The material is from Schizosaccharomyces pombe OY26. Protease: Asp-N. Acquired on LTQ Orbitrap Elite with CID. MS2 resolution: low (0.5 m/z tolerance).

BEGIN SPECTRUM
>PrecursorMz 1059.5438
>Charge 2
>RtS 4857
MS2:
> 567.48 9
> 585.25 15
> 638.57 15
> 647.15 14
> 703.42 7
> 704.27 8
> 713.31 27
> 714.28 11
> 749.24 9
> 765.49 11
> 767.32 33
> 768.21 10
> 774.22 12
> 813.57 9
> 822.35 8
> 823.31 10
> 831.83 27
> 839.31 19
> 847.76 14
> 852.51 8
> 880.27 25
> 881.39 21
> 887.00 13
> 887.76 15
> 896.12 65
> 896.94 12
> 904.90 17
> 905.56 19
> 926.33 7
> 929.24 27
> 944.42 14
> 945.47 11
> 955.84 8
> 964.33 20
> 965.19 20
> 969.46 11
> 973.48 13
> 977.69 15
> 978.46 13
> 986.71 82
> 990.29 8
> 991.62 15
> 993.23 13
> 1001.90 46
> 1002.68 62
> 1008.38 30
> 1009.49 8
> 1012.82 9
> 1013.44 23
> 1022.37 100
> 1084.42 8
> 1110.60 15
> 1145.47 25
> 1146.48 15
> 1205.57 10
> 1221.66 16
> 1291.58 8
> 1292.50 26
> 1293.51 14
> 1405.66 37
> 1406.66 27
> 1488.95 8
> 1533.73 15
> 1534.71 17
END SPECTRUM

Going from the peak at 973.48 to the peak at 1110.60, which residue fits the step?
The interval measures 137.12 and matches histidine (H), residue mass 137.06.

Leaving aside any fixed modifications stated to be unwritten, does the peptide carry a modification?
No.

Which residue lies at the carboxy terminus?
Glycine (G)

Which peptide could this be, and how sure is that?
DGINETHIQHFIKKFYAG [99%]

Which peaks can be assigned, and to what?
585.25 y_5, 713.31 y_6 +K, 973.48 y_8 +FI, 1110.60 y_9 +H, 1001.90 y_17++, 767.32 b_7, 880.27 b_8 +I, 1008.38 b_9 +Q, 1145.47 b_10 +H, 1292.50 b_11 +F, 1405.66 b_12 +I, 703.42 b_12++, 1533.73 b_13 +K, 986.71 b_16++ +KFY, 1022.37 b_17++ +A, 749.24 b_7-H2O, 990.29 b_9-H2O, 852.51 a_8, 714.28 y_6 isotope, 768.21 b_7 isotope, 1009.49 b_9 isotope, 1146.48 b_10 isotope, 1293.51 b_11 isotope, 1406.66 b_12 isotope, 1534.71 b_13 isotope

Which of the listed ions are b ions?
b7, b8, b9, b10, b11, b12, b13, b16 and b17.

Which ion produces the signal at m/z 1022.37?
That's b_17++ at m/z 1022.37, in other words the first 17 residues (DGINETHIQHFIKKFYA), charge 2+.

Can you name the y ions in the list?
y5, y6, y8, y9 and y17.

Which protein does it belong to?
Fatty acid synthase subunit beta (fas1, Q9UUG0), residues 1077 to 1094.